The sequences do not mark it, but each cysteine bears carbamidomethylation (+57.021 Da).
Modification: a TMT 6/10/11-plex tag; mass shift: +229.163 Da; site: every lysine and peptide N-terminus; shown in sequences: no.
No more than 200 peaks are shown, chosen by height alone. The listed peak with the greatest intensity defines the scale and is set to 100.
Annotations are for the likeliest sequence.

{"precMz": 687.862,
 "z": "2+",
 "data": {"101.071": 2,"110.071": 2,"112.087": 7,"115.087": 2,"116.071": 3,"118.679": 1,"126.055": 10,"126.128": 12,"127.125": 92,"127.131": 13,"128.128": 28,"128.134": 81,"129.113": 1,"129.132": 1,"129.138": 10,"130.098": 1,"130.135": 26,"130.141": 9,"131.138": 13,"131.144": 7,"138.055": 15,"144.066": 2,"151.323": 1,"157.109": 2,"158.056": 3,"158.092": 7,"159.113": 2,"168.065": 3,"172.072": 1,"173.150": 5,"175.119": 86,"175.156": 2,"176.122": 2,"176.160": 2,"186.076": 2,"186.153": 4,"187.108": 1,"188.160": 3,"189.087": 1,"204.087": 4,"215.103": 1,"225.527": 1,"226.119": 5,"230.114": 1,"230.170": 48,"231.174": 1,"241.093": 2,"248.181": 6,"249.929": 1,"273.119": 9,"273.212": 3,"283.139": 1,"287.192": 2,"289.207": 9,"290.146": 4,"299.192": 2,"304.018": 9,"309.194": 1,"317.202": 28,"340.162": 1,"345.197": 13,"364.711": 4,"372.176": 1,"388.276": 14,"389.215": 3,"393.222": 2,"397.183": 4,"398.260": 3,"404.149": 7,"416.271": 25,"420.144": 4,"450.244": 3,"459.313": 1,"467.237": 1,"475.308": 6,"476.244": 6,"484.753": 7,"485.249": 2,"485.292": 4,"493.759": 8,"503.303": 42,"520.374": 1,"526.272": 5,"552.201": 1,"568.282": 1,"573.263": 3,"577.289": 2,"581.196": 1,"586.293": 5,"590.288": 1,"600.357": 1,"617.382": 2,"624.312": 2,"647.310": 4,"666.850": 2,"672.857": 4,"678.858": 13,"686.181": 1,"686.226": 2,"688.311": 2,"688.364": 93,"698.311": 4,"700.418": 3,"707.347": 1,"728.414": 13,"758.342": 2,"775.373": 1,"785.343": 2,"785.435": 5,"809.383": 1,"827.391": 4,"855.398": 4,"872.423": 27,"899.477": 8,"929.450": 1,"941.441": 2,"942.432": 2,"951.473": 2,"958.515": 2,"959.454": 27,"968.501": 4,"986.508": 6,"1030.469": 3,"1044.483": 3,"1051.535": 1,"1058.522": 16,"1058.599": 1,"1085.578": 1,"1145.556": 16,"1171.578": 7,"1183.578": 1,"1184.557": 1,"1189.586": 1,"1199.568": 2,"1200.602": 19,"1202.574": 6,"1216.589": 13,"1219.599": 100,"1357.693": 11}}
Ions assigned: reporter at 127.125, y1 at 175.119, reporter at 128.134, whole tag at 230.170, b3 at 503.303, reporter at 128.128, b1 at 317.202, y8 at 872.423, y9 at 959.454, reporter at 130.135, b2 at 416.271, b10 at 1200.602, y10 at 1058.522, a2 at 388.276, b5 at 728.414, reporter at 127.131, reporter at 131.138, parent-H2O++ at 678.858, reporter at 126.128, reporter at 129.138, reporter at 130.141, a1 at 289.207, y2-NH3 at 273.119, b7 at 899.477, R-NH3 immonium at 112.087, y1-NH3 at 158.092, reporter at 131.144, y4 at 476.244, b8 at 986.508, a3 at 475.308, b6 at 785.435, int(PQ) at 226.119, y6 at 647.310, b3-H2O at 485.292, y8-NH3 at 855.398, int(PQGN) at 397.183, y2 at 290.146, b8-H2O at 968.501, a5 at 700.418, y5-NH3 at 573.263, y3 at 389.215, b2-H2O at 398.260, y1 13C at 176.122, y9-NH3 at 942.432, Q immonium at 101.071, a8 at 958.515, int(VS-CO) at 159.113, y1-H2O at 157.109, y7-NH3 at 758.342, y9-H2O at 941.441, int(PQG) at 283.139, int(GN) at 172.072, int(VD) at 215.103, whole tag 13C at 231.174, b9 at 1085.578, y5 at 590.288, R immonium at 129.113, y7 at 775.373, int(VS) at 187.108, b10-NH3 at 1183.578, b4 at 600.357, reporter at 129.132
Leading candidate: SVSPQGNSVDR - 99%
Modified residues: only the fixed ones
Elemental formula: C53[13C]4H96N17[15N]O21
Explained intensity: 63%
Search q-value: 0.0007
Protein: Neutrophil cytosol factor 4 (NCF4, Q15080)
Organism: Homo sapiens
Measured neutral mass: 1373.709 Da
Stretches of unproven order: none

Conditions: Organism(s): Homo sapiens. Experimental condition: material: esophageal biopsy; multiplexed: Barrett's esophagus, paired adjacent normal and non-Barrett's control biopsies. Proteins were cut into peptides with trypsin. Data were collected on Q Exactive HF-X. Fragment peaks have been charge-reduced to 1+ wherever their charge could be determined.